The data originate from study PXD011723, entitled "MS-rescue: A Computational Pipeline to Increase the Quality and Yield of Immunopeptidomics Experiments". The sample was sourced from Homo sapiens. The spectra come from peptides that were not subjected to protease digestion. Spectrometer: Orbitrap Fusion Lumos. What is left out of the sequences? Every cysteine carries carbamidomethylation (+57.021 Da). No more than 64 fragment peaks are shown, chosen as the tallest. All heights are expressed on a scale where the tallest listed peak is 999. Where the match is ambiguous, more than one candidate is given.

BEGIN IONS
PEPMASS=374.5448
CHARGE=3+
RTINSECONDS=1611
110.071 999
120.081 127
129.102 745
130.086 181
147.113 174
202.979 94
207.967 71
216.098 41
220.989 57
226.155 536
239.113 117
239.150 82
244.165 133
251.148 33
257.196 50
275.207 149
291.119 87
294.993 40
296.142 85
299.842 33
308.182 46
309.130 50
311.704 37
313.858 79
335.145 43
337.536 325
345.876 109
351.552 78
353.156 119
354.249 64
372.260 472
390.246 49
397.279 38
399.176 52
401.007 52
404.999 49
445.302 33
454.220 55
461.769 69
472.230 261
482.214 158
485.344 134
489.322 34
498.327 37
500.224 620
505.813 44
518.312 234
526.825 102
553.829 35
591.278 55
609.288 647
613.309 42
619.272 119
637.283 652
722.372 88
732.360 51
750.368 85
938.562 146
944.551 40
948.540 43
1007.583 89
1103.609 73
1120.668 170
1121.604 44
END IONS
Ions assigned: y(1) 147.113, y(2) 275.207, y(3) 372.260, y(4) 485.344, y(5)++ 311.704, b(2) 239.113, b(3) 353.156, b(4) 500.224, b(5) 637.283, b(6) 750.368, y(1)-H2O 129.102, y(1)-NH3 130.086, y(2)-H2O 257.196, y(3)-H2O 354.249, b(3)-H2O 335.145, b(4)-H2O 482.214, b(5)-H2O 619.272, b(6)-H2O 732.360, a(4) 472.230, a(5) 609.288, a(6) 722.372, internal TN 216.098, internal PK 226.155, internal HI 251.148, internal NFH 399.176, H immonium 110.071, F immonium 120.081
Best hit: HTNFHIPKK, 99%
Molecular formula: C52H80N16O12 | Calculated monoisotopic mass: 1120.6142 Da | Precursor error: -1.4 ppm | Share of listed intensity explained: 70% | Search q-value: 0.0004